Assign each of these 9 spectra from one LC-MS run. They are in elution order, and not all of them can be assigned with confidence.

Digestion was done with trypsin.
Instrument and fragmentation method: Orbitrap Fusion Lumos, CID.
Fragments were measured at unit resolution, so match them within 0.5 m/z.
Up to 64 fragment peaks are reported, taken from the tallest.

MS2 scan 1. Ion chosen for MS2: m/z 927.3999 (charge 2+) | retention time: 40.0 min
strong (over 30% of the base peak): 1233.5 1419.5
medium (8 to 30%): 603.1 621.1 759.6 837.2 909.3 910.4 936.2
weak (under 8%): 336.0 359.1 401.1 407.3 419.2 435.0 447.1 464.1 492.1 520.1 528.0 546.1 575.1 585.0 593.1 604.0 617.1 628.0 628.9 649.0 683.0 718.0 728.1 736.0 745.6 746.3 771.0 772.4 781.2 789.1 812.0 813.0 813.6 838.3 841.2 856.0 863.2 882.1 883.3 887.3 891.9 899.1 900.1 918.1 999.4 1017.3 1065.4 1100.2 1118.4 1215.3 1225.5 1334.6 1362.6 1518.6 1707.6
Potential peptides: {"N(+0.98)GYVGEPAEVTSEDEEK": "98%"}
Matched peaks: 336.0 [b3], 435.0 [b4], 492.1 [b5], 520.1 [y4], 593.1 [a6], 603.1 [b6-18], 617.1 [y11^2], 621.1 [b6], 649.0 [y5], 736.0 [y6], 759.6 [y14^2], 789.1 [b8], 837.2 [y7], 838.3 [y7+i], 841.2 [y15^2], 936.2 [y8], 1017.3 [b10], 1065.4 [y9], 1233.5 [y11], 1334.6 [b13], 1362.6 [y12], 1419.5 [y13], 1518.6 [y14], 1707.6 [b16]

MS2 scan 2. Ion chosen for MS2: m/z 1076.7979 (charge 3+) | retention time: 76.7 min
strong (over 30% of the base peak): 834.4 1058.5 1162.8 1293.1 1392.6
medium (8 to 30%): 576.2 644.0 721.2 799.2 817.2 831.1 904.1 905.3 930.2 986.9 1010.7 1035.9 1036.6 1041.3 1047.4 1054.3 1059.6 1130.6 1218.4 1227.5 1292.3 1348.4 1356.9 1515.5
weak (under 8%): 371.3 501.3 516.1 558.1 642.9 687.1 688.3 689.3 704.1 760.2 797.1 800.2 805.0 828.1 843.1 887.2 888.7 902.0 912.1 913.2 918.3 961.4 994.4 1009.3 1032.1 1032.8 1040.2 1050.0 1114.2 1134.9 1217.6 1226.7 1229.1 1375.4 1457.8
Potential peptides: {"VVDMAQMEPGVVHAEDYQ(+0.98)YM(+15.99)C(+125.05)SEAGQAK": "55%", "VVDMAQMEPGVVHAEDYQYM(+15.99)C(+125.05)SEAGQAK as its M+1 isotope": "20%", "VVDMAQMEPGVVHAEDYQYM(+15.99)C(+125.05)SEAGQ(+0.98)AK": "15%"}
Matched peaks (best match): 516.1 [b5], 986.9 [y16^2], 1036.6 [y17^2], 1047.4 [y9-18], 1058.5 [b10], 1059.6 [b10+i], 1162.8 [y20^2], 1227.5 [y21^2], 1293.1 [y22^2], 1356.9 [y23^2], 1392.6 [y24^2], 1515.5 [y26^2]

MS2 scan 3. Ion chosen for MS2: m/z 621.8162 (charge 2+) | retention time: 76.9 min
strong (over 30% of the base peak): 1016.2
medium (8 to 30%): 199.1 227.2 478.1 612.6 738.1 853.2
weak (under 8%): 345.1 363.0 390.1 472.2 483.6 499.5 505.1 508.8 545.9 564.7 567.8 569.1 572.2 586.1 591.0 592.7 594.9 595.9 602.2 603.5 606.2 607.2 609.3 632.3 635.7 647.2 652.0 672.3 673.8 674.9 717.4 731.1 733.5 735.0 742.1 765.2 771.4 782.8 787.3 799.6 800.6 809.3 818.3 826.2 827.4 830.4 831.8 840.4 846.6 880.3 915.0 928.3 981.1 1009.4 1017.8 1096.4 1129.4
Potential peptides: {"LLYDFLDQ(+0.98)SK": "99%"}
Matched peaks: 199.1 [a2], 227.2 [b2], 345.1 [y3-18], 363.0 [y3], 390.1 [b3], 478.1 [y4], 505.1 [b4], 508.8 [y8^2], 591.0 [y5], 612.6 [parent-18^2], 652.0 [b5], 738.1 [y6], 765.2 [b6], 853.2 [y7], 880.3 [b7], 1009.4 [b8], 1016.2 [y8], 1096.4 [b9], 1129.4 [y9]

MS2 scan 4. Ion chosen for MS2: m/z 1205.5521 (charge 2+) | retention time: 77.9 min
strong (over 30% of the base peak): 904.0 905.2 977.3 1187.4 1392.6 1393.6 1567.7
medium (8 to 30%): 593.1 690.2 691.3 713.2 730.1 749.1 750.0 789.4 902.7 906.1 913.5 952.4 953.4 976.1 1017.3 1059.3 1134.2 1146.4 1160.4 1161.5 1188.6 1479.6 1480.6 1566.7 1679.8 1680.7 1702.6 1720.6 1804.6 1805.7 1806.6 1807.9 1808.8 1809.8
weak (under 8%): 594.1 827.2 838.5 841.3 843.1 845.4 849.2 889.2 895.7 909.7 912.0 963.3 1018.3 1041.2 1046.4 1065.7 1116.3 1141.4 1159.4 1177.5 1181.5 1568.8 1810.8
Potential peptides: no peptide assigned

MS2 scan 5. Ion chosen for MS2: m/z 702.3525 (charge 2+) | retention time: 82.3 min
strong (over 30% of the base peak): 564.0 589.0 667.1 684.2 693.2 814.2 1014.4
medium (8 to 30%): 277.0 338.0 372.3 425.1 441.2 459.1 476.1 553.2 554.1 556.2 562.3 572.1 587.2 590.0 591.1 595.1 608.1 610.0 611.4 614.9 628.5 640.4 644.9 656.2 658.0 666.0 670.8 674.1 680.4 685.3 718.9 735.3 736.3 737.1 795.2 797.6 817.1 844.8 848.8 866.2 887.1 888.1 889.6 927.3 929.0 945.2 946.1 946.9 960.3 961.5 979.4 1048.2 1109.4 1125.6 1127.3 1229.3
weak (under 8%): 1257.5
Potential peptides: {"DYYPKFLSGGQK as its M+1 isotope": "60%"}
Matched peaks: 476.1 [y5], 572.1 [y6-17], 667.1 [b5], 693.2 [parent-18^2], 736.3 [y7], 814.2 [b6], 927.3 [b7], 1014.4 [b8]

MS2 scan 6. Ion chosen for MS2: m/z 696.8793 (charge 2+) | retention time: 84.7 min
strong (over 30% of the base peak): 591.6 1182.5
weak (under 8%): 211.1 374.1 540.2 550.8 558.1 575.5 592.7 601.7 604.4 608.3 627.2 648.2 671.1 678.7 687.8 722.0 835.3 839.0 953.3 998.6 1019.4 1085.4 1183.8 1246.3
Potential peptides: {"PLPSYLNSFNIK": "99%"}
Matched peaks: 374.1 [y3], 558.1 [b5], 591.6 [y10^2], 608.3 [y5], 648.2 [y11^2], 671.1 [b6], 687.8 [parent-18^2], 722.0 [y6], 835.3 [y7], 1019.4 [b9], 1182.5 [y10]

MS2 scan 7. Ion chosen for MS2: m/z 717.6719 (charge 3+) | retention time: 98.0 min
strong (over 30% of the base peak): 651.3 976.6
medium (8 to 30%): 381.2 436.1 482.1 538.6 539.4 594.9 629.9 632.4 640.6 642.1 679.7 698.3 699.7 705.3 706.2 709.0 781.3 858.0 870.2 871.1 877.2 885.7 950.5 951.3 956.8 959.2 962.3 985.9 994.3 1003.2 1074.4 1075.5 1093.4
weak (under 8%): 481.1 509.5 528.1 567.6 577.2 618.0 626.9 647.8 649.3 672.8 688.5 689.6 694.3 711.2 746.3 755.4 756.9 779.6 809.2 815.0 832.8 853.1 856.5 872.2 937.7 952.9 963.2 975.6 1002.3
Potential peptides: {"NIHAPWGWNGFNNNFFSK as its M+1 isotope": "98%"}
Matched peaks: 381.2 [y3], 436.1 [b4], 528.1 [y4], 538.6 [b9^2], 594.9 [y10^2], 640.6 [b11^2], 642.1 [y5], 809.2 [y13^2], 858.0 [y14^2], 870.2 [y7], 885.7 [b15^2], 959.2 [b16^2], 962.3 [b8], 963.2 [b8+i], 1002.3 [b17^2], 1074.4 [y9]

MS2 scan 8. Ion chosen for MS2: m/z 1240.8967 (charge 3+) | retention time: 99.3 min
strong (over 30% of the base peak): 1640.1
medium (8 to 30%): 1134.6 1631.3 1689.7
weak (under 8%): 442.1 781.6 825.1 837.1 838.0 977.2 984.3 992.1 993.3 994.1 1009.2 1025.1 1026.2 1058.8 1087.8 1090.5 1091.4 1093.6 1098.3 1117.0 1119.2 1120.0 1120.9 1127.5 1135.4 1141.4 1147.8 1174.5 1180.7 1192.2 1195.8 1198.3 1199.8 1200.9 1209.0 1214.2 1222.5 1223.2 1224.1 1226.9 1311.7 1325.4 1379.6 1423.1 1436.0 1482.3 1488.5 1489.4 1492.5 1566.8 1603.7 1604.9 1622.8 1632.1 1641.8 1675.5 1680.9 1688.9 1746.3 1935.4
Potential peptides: {"NDIVPPTINHEEGDN(+0.98)DENIDYNLNFTFNEAQK": "25%", "NDIVPPTINHEEGDNDEN(+0.98)IDYNLNFTFNEAQK": "25%", "NDIVPPTIN(+0.98)HEEGDNDENIDYNLNFTFNEAQK": "20%", "NDIVPPTINHEEGDNDENIDYNLNFTFNEAQK as its M+1 isotope": "10%"}
Matched peaks (best match): 1117.0 [b20^2], 1436.0 [y24^2], 1566.8 [b27^2], 1603.7 [y13], 1604.9 [y13+i], 1631.3 [y28-18^2], 1640.1 [y28^2], 1689.7 [y29^2], 1746.3 [y30^2]

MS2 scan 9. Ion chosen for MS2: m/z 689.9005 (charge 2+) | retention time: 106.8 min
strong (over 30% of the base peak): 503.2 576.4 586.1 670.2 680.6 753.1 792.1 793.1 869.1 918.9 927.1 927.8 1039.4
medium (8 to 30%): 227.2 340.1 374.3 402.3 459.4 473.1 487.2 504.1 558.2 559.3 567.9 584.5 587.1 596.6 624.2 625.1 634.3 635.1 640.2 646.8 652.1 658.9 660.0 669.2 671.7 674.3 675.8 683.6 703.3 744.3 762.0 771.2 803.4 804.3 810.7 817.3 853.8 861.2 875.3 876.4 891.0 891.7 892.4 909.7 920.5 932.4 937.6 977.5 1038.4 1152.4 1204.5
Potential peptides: {"LLLFVTGMTNIR as its M+1 isotope": "99%"}
Matched peaks: 227.2 [b2], 340.1 [b3], 487.2 [b4], 503.2 [y4], 558.2 [a5], 576.4 [y10^2], 586.1 [b5], 634.3 [y5], 669.2 [b6-18], 680.6 [parent-18^2], 744.3 [b7], 792.1 [y7], 875.3 [b8], 1038.4 [y9]